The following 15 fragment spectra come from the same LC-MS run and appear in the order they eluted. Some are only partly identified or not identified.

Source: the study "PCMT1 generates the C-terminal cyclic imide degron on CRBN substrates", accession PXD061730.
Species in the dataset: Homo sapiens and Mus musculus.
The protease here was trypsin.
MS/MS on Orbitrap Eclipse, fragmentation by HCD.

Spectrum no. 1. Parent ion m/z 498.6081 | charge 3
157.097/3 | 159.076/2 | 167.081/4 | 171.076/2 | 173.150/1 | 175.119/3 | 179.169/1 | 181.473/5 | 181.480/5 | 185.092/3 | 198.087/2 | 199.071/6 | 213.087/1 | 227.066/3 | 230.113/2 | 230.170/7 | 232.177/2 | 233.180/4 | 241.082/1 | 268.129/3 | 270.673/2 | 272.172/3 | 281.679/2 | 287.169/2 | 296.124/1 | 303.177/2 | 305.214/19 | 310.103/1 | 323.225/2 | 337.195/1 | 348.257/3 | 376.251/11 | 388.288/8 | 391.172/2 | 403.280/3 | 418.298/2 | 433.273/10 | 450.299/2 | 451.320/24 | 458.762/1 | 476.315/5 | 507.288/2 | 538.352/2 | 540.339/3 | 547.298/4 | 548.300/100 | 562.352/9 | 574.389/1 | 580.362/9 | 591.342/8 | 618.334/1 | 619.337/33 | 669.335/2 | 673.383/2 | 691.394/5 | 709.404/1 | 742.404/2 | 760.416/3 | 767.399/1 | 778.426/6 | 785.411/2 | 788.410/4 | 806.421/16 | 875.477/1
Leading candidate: (+304.21)-AGDAPS(-18.01)EEK(+304.21) [0.85]
Fragment ions: 548.300 -> b3+, 619.337 -> b4+, 451.320 -> y1+, 305.214 -> tag ion, 376.251 -> b1+, 433.273 -> b2+, 562.352 -> y2-H2O+, 580.362 -> y2+, 591.342 -> a4+, 199.071 -> int S(-18.01)E, 778.426 -> y4+, 691.394 -> y3-H2O+, 167.081 -> int PS(-18.01), 348.257 -> a1+, 760.416 -> y4-H2O+, 785.411 -> b6+, 281.679 -> y2-H2O++, 171.076 -> int S(-18.01)E-CO, 296.124 -> int PS(-18.01)E, 767.399 -> b6-H2O+, 709.404 -> y3+, 875.477 -> y5+

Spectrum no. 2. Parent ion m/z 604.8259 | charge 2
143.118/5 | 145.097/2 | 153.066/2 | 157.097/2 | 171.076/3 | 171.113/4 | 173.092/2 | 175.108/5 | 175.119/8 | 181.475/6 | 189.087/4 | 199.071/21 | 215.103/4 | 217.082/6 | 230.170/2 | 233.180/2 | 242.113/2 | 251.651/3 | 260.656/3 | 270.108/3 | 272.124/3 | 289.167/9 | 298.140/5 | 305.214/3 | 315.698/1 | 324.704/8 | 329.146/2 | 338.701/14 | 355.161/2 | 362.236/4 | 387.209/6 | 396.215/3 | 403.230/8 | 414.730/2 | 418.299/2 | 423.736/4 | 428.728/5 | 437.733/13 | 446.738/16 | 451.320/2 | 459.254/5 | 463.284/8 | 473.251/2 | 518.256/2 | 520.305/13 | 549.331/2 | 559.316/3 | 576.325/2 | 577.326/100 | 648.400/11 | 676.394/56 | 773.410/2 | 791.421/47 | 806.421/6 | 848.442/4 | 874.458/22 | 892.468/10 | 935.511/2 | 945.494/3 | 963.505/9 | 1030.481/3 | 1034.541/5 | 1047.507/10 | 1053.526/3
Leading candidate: (+304.21)-LSGQ(+0.98)DVER [0.40]
Fragment ions: 175.119 -> y1+, 403.230 -> y3+, 806.421 -> b5+, 1034.541 -> b7+, 305.214 -> tag ion, 518.256 -> y4+, 418.299 -> b1+

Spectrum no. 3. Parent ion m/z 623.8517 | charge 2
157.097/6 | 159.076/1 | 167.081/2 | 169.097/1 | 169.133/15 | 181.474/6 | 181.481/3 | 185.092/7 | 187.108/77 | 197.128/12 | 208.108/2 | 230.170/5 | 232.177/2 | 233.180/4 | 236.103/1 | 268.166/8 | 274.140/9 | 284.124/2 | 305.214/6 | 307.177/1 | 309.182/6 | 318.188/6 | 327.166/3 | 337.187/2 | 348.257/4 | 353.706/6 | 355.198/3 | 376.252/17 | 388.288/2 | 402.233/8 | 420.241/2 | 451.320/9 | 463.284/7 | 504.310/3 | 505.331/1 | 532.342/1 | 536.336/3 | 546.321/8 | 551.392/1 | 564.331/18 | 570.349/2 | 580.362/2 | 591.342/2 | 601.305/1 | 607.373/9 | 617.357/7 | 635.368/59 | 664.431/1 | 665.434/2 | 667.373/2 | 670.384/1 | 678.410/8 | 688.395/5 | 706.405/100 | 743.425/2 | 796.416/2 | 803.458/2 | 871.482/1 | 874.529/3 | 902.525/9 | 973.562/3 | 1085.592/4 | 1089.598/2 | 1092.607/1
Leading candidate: (+304.21)-ASTAAPVASPA [0.99]
Fragment ions: 706.405 -> b5+, 187.108 -> y2+, 635.368 -> b4+, 564.331 -> b3+, 376.252 -> b1+, 169.133 -> int PV-CO, 197.128 -> int PV, 607.373 -> a4+, 274.140 -> y3+, 902.525 -> b7+, 268.166 -> int APV, 678.410 -> a5+, 546.321 -> b3-H2O+, 185.092 -> int SP, 617.357 -> b4-H2O+, 463.284 -> b2+, 305.214 -> tag ion, 157.097 -> int SP-CO, 688.395 -> b5-H2O+, 348.257 -> a1+, 327.166 -> y4-H2O+, 973.562 -> b8+, 355.198 -> int PVAS, 874.529 -> a7+, 536.336 -> a3+, 167.081 -> int SP-H2O, 803.458 -> b6+, 159.076 -> int AS, 169.097 -> y2-H2O+

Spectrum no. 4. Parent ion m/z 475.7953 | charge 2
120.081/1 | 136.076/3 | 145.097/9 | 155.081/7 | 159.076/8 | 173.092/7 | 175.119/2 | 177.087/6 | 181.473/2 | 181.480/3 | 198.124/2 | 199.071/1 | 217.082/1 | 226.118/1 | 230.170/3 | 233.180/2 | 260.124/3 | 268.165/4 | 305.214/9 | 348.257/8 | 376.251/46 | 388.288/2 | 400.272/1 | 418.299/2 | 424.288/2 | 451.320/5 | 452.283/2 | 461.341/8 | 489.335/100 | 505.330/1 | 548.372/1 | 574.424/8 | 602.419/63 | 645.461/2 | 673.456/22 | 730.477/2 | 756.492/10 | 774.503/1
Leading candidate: (+304.21)-ALLATAS [0.95]
Fragment ions: 489.335 -> b2+, 602.419 -> b3+, 376.251 -> b1+, 673.456 -> b4+, 756.492 -> b5-H2O+, 305.214 -> tag ion, 145.097 -> int AT-CO, 348.257 -> a1+, 461.341 -> a2+, 159.076 -> y2-H2O+, 574.424 -> a3+, 155.081 -> int AT-H2O, 173.092 -> int AT, 177.087 -> y2+, 260.124 -> y3-H2O+, 645.461 -> a4+, 774.503 -> b5+

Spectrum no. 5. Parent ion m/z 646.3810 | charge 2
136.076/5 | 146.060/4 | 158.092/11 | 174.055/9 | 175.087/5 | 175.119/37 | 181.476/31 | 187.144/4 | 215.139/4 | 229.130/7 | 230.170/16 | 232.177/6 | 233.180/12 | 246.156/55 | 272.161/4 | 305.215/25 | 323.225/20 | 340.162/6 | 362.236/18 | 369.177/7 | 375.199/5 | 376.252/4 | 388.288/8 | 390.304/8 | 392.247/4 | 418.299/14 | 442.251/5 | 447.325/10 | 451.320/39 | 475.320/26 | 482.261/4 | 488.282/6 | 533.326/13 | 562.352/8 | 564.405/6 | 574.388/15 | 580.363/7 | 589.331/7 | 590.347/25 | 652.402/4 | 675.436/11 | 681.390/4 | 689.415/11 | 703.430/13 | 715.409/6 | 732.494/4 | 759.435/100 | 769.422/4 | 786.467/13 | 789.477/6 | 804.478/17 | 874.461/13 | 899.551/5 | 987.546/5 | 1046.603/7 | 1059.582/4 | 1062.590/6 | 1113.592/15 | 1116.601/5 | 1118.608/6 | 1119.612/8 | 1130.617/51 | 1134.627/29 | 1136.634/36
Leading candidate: (+304.21)-IDGITIQ(+0.98)AR [0.99]
Fragment ions: 759.435 -> y7+, 246.156 -> y2+, 175.119 -> y1+, 305.215 -> tag ion, 590.347 -> b3+, 804.478 -> b5+, 418.299 -> b1+, 703.430 -> b4+, 533.326 -> b2+, 786.467 -> b5-H2O+, 874.461 -> y8+, 675.436 -> a4+, 158.092 -> y1-NH3+, 390.304 -> a1+, 562.352 -> a3+, 1046.603 -> b7+, 229.130 -> y2-NH3+, 589.331 -> y5+, 488.282 -> y4+, 375.199 -> y3+, 899.551 -> b6-H2O+, 215.139 -> int IT, 272.161 -> int GIT, 187.144 -> int IT-CO

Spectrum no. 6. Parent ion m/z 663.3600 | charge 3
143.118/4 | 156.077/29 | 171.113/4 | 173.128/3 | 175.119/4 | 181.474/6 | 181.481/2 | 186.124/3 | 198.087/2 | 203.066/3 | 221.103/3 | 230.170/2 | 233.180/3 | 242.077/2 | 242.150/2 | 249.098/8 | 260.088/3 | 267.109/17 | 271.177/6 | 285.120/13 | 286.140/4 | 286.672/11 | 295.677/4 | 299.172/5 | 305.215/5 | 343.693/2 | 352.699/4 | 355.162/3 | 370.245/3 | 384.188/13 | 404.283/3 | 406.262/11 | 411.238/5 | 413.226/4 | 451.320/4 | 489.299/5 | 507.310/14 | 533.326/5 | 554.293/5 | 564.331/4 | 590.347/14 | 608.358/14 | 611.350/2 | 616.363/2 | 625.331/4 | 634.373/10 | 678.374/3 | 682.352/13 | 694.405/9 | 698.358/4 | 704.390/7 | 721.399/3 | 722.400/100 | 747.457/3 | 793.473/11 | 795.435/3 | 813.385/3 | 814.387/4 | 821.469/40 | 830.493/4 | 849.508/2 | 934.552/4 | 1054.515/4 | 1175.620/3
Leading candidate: (+304.21)-TTTNVLGDSLGAGIVEH [0.99]
Fragment ions: 722.400 -> b4+, 821.469 -> b5+, 156.077 -> y1+, 267.109 -> y2-H2O+, 590.347 -> b3-H2O+, 507.310 -> b2+, 608.358 -> b3+, 285.120 -> y2+, 384.188 -> y3+, 682.352 -> y7+, 406.262 -> b1+, 793.473 -> a5+, 694.405 -> a4+, 704.390 -> b4-H2O+, 554.293 -> y5+, 299.172 -> int LGAG, 305.215 -> tag ion, 489.299 -> b2-H2O+, 625.331 -> y6+, 934.552 -> b6+, 286.140 -> int LGD, 171.113 -> int LG, 1054.515 -> y11+, 143.118 -> int LG-CO, 260.088 -> int GDS, 1175.620 -> b9-H2O+, 203.066 -> int DS, 795.435 -> y8+, 242.077 -> int GDS-H2O, 242.150 -> int LGA

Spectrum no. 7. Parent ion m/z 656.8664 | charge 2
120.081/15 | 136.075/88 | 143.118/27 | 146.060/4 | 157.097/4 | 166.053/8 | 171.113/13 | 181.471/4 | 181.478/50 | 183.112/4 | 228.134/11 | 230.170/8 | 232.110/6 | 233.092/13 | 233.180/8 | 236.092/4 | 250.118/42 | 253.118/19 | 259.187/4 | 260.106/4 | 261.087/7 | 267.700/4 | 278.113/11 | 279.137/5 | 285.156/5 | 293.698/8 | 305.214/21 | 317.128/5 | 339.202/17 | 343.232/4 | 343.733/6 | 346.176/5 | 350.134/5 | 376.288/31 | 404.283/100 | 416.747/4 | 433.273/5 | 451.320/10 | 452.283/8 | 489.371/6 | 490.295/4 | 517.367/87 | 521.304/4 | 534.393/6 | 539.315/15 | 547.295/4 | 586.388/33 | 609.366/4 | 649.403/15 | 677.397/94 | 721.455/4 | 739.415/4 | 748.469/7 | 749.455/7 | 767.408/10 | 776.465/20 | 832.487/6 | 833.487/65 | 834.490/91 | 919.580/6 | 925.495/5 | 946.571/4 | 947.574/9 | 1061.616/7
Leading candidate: (+304.21)-VIC(+57.02)VGLNYA [0.99]
Fragment ions: 404.283 -> b1+, 677.397 -> b3+, 136.075 -> Imm-Y, 517.367 -> b2+, 833.487 -> b5+, 250.118 -> int NY-CO, 376.288 -> a1+, 143.118 -> int GL-CO, 305.214 -> tag ion, 776.465 -> b4+, 253.118 -> y2+, 649.403 -> a3+, 171.113 -> int GL, 278.113 -> int NY, 228.134 -> int LN, 748.469 -> a4+, 232.110 -> int C(+57.02)V-CO, 489.371 -> a2+, 317.128 -> int C(+57.02)VG, 285.156 -> int GLN, 350.134 -> y3-NH3+, 157.097 -> int VG, 260.106 -> int C(+57.02)V, 946.571 -> b6+

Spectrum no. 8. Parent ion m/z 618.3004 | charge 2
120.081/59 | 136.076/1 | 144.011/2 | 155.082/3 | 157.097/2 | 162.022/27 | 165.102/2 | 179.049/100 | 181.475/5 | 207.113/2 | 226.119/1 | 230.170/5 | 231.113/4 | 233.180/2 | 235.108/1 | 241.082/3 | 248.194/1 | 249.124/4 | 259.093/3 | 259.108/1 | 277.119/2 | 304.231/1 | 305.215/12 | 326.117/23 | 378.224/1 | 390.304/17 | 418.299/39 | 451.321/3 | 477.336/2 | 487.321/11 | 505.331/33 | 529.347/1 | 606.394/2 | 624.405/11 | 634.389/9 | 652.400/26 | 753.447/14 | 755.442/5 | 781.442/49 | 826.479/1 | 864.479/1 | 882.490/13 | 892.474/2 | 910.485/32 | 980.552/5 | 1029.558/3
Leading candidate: (+304.21)-ISFEEFC(+57.02) [0.99]
Fragment ions: 179.049 -> y1+, 120.081 -> Imm-F, 781.442 -> b4+, 418.299 -> b1+, 505.331 -> b2+, 910.485 -> b5+, 652.400 -> b3+, 326.117 -> y2+, 390.304 -> a1+, 753.447 -> a4+, 882.490 -> a5+, 305.215 -> tag ion, 624.405 -> a3+, 487.321 -> b2-H2O+, 634.389 -> b3-H2O+, 249.124 -> int FE-CO, 241.082 -> int EE-H2O, 259.093 -> int EE, 277.119 -> int FE, 207.113 -> int SF-CO, 477.336 -> a2+, 892.474 -> b5-H2O+, 259.108 -> int FE-H2O, 235.108 -> int SF

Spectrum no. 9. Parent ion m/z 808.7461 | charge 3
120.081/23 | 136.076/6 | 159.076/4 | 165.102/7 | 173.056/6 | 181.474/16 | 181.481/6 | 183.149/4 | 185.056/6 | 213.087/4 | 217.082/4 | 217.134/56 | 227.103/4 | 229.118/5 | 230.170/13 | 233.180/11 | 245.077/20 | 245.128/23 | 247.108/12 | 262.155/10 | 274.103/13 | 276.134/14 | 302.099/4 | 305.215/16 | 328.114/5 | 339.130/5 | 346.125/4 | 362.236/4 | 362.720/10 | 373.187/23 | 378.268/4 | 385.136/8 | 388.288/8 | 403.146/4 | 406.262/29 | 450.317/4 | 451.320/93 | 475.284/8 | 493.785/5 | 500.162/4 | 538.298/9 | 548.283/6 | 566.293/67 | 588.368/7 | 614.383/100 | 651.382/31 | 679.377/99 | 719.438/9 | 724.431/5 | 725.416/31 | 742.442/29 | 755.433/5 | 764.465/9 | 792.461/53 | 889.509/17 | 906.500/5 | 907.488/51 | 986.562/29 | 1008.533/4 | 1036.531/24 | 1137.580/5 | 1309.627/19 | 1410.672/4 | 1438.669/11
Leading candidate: (+304.21)-TC(+57.02)LLN(+0.98)ETGDEPFQYK(+304.21) [0.99]
Fragment ions: 614.383 -> y2+, 679.377 -> b3+, 451.320 -> y1+, 566.293 -> b2+, 217.134 -> int PF-CO, 792.461 -> b4+, 907.488 -> b5+, 725.416 -> y3-NH3+, 651.382 -> a3+, 742.442 -> y3+, 406.262 -> b1+, 986.562 -> y5+, 1036.531 -> b6+, 245.128 -> int PF, 373.187 -> int PFQ, 120.081 -> Imm-F, 245.077 -> int N(+0.98)E, 1309.627 -> b9+, 889.509 -> y4+, 305.215 -> tag ion, 276.134 -> int FQ, 274.103 -> int TGD, 1438.669 -> b10+, 764.465 -> a4+, 538.298 -> a2+, 548.283 -> b2-H2O+, 136.076 -> Imm-Y, 173.056 -> int GD, 328.114 -> int N(+0.98)ET-H2O, 1137.580 -> b7+, 493.785 -> y5++, 724.431 -> y3-H2O+, 229.118 -> int LN(+0.98), 1410.672 -> a10+, 403.146 -> int N(+0.98)ETG, 217.082 -> int N(+0.98)E-CO, 159.076 -> int TG, 378.268 -> a1+, 1008.533 -> a6+, 346.125 -> int N(+0.98)ET, 302.099 -> int GDE, 227.103 -> int EP

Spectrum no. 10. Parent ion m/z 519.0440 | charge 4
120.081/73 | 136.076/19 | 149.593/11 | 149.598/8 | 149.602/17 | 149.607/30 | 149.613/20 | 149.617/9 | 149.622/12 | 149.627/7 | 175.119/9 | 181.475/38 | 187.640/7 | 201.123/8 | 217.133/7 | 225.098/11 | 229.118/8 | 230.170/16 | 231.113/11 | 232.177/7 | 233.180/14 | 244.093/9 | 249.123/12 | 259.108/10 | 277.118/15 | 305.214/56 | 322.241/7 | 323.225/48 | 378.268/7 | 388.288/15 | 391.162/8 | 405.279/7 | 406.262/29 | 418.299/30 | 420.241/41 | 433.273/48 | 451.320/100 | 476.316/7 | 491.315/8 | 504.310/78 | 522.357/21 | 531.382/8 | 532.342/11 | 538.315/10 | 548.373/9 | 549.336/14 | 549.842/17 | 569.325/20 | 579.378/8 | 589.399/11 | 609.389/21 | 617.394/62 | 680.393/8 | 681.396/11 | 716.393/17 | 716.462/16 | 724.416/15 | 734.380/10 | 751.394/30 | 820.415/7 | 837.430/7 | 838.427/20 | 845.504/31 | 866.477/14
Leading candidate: (+304.21)-QALVEFENIDSAK(+304.21) selected as M+1 [0.99]
Fragment ions: 451.320 -> y1+, 504.310 -> b2+, 120.081 -> Imm-F, 617.394 -> b3+, 305.214 -> tag ion, 433.273 -> b1+, 845.504 -> b5+, 609.389 -> y3+, 522.357 -> y2+, 716.462 -> b4+, 724.416 -> y4+, 589.399 -> a3+, 391.162 -> int FEN, 476.316 -> a2+, 405.279 -> a1+

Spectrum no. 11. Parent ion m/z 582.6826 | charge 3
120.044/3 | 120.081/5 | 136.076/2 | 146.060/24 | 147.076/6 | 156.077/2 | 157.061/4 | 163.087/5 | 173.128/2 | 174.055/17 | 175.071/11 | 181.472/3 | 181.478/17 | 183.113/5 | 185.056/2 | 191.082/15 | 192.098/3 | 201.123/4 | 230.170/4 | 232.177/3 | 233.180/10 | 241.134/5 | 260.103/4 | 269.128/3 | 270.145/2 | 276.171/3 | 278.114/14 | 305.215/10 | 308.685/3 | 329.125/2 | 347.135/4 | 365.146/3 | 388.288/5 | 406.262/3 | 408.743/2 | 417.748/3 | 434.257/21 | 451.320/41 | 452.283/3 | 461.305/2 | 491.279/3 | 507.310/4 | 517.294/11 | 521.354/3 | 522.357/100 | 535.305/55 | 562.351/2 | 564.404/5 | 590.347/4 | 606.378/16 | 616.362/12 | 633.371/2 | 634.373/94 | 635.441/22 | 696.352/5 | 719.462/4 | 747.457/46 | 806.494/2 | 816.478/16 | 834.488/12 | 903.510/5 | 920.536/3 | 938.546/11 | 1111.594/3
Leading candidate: (+304.21)-ETVLSSW(+3.99)IAK(+304.21) [0.90]
Fragment ions: 522.357 -> y2+, 634.373 -> b3+, 535.305 -> b2+, 747.457 -> b4+, 451.320 -> y1+, 635.441 -> y3+, 434.257 -> b1+, 816.478 -> b5-H2O+, 278.114 -> int SW(+3.99), 834.488 -> b5+, 616.362 -> b3-H2O+, 517.294 -> b2-H2O+, 175.071 -> int SS, 305.215 -> tag ion, 147.076 -> int SS-CO, 183.113 -> int TV-H2O, 903.510 -> b6-H2O+, 347.135 -> int SSW(+3.99)-H2O, 719.462 -> a4+, 201.123 -> int TV, 260.103 -> int SW(+3.99)-H2O, 157.061 -> int SS-H2O, 507.310 -> a2+, 365.146 -> int SSW(+3.99), 1111.594 -> b7+, 406.262 -> a1+, 806.494 -> a5+, 173.128 -> int TV-CO

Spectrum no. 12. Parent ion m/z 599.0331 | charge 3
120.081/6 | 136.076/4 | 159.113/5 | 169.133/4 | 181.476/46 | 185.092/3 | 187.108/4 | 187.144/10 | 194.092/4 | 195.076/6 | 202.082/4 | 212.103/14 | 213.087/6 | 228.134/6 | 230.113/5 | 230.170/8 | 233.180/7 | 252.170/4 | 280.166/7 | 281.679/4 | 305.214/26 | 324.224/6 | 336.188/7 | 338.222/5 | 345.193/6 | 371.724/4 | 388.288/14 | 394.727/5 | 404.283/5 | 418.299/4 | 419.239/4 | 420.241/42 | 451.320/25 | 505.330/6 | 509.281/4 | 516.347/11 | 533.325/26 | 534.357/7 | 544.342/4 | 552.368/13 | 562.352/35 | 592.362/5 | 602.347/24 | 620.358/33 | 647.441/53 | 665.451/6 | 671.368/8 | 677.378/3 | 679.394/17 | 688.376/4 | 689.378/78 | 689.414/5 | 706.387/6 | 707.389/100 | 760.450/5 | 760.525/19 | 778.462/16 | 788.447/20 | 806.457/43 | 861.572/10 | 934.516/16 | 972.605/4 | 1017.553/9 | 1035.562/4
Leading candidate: none found

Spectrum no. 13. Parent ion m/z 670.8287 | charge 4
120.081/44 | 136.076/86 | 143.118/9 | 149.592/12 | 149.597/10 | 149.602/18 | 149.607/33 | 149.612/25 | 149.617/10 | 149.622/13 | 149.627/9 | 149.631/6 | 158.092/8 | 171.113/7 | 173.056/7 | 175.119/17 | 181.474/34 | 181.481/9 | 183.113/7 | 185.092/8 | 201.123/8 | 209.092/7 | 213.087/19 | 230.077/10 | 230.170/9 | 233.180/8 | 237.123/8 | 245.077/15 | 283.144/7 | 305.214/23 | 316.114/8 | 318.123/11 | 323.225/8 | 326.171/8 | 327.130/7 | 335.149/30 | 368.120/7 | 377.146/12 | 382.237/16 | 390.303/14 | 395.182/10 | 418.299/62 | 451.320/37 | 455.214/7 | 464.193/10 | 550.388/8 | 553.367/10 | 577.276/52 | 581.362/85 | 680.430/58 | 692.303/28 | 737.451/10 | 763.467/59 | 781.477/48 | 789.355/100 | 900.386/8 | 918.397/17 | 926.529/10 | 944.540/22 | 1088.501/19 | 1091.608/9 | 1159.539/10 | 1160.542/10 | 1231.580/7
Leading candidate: (+304.21)-LYVTYFGGDEAAGLEPDLEC(+57.02)R selected as M+1 [0.99]
Fragment ions: 789.355 -> y6+, 136.076 -> Imm-Y, 581.362 -> b2+, 418.299 -> b1+, 763.467 -> b4-H2O+, 680.430 -> b3+, 577.276 -> y4+, 781.477 -> b4+, 120.081 -> Imm-F, 335.149 -> y2+, 692.303 -> y5+, 305.214 -> tag ion, 944.540 -> b5+, 213.087 -> int PD, 1088.501 -> y9+, 918.397 -> y7+, 175.119 -> y1+, 245.077 -> int DE, 390.303 -> a1+, 377.146 -> int FGGD, 318.123 -> y2-NH3+, 1160.542 -> y10+ M+1, 395.182 -> y6++, 926.529 -> b5-H2O+, 230.077 -> int GGD, 464.193 -> y3+, 553.367 -> a2+, 1159.539 -> y10+, 1091.608 -> b6+, 143.118 -> int GL-CO, 316.114 -> int DEA, 201.123 -> int VT, 158.092 -> y1-NH3+, 900.386 -> y7-H2O+, 185.092 -> int PD-CO, 326.171 -> int PDL, 171.113 -> int GL, 455.214 -> int LEPD, 173.056 -> int GD, 183.113 -> int VT-H2O

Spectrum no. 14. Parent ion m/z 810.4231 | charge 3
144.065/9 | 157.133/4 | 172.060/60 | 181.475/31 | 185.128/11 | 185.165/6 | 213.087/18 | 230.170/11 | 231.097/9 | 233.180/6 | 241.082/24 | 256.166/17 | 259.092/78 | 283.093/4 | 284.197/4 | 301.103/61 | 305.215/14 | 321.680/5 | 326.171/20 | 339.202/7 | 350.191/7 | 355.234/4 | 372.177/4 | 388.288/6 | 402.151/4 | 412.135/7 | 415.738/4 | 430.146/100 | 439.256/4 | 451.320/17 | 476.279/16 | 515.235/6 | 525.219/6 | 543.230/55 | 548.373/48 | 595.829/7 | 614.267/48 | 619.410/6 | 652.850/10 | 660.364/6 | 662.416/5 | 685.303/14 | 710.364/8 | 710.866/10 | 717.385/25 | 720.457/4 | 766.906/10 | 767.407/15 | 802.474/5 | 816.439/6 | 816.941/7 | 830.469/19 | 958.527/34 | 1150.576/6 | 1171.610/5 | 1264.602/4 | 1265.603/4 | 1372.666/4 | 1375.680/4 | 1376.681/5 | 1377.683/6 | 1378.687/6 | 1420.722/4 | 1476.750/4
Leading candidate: (+304.21)-PTTTATTTASTGSTATPTSTLR [0.20]; (+304.21)-M(+15.99)FVDVPDNTVILDEMTLR selected as M+1 [0.15]; (+304.21)-YGGDVLAGPGGGGGLGPVDVPSAR [0.15]
Another sequence also explains some of the peaks.
Fragment ions (best match): 476.279 -> y4+, 305.215 -> tag ion

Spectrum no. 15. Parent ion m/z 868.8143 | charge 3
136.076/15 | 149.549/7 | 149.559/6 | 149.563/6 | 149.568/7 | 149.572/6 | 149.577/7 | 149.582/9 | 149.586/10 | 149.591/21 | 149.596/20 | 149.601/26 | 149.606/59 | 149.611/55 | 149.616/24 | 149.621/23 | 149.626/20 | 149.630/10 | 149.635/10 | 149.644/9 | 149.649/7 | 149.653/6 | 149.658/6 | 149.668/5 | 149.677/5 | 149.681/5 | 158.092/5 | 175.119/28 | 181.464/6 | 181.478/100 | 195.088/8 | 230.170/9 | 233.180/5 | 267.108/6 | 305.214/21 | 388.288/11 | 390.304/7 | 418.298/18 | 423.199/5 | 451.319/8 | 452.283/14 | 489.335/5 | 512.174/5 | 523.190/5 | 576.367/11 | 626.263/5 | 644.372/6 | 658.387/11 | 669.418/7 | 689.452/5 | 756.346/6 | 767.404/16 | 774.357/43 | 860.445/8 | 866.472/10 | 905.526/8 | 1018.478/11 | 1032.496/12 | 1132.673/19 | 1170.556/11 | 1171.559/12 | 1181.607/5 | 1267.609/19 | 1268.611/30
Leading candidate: (+304.21)-LASLSEK(+304.21)PPAIDW(+15.99)AYYR [0.70]
Fragment ions: 774.357 -> y5+, 175.119 -> y1+, 305.214 -> tag ion, 1267.609 -> y10+, 418.298 -> b1+, 136.076 -> Imm-Y, 1171.559 -> y9+ M+1, 1170.556 -> y9+, 576.367 -> b3+, 905.526 -> b6+, 669.418 -> b7++, 390.304 -> a1+, 689.452 -> b4+, 158.092 -> y1-NH3+, 489.335 -> b2+